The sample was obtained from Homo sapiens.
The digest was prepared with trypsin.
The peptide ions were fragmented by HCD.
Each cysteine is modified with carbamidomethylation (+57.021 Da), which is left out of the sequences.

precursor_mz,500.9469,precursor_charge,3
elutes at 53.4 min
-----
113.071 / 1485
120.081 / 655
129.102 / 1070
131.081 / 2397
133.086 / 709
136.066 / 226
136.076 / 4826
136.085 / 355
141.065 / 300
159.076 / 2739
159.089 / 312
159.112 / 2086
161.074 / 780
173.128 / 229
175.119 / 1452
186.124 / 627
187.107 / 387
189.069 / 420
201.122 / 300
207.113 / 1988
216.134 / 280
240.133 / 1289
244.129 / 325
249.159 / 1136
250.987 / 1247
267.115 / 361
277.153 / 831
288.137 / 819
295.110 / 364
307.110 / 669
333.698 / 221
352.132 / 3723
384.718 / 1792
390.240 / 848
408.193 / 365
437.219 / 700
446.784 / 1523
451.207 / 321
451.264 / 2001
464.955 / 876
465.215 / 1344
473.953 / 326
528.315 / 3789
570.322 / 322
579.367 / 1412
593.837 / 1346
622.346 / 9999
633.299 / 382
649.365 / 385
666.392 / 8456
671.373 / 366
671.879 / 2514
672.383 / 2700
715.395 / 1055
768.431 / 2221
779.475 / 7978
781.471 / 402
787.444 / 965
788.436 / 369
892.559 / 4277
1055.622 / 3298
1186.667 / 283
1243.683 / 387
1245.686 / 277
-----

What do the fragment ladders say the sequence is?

The 3+ precursor ion, m/z 500.9469, has neutral mass 1499.819 Da.

For the y series, read from the C-terminus and start from water plus a proton (19.018):
y1 175.119: +156.101 = R
y3 451.264: +276.145 = maybe L/I + Y; order not shown
y4 579.367: +128.103 = K
y5 666.392: +87.025 = S
y6 779.475: +113.083 = L/I
y7 892.559: +113.084 = L/I
y8 1055.622: +163.063 = Y
y9 1186.667: +131.045 = M
y10 1243.683: +57.016 = G
Gap from the last y ion to MH+: 257.14 = maybe E + K, or R + T; order not shown

Partial sequence: [257.14 Da]GMYLLSK[276.145 Da]R. L = Leu or Ile.

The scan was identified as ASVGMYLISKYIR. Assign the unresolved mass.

257.14 Da is ASV, whose residues add up to 257.138.
276.145 Da is YI, whose residues add up to 276.147.
Calculated mass 1499.817 Da; observed 1499.819 Da.

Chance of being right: 99%
Fragment annotation:
131.081,a2
136.076,immonium Y
141.065,b2-H2O
159.076,b2
159.112,internal-SV-CO
161.074,internal-GM-CO
173.128,internal-IS-CO
175.119,y1
187.107,internal-SV
189.069,internal-GM
201.122,internal-IS
216.134,internal-SK
240.133,b3-H2O
244.129,internal-SVG
249.159,internal-YL-CO
267.115,internal-MY-CO
277.153,internal-YL
288.137,internal-VGM
295.110,internal-MY
333.698,y5++
352.132,internal-GMY
390.240,y6++
408.193,internal-MYL
446.784,y7++
451.264,y3
465.215,internal-GMYL
528.315,y8++
579.367,y4
593.837,y9++
622.346,y10++
649.365,y5-NH3
666.392,y5
671.879,y11++
672.383,y11++ 13C
715.395,y12++
779.475,y6
892.559,y7
1055.622,y8
1186.667,y9
1243.683,y10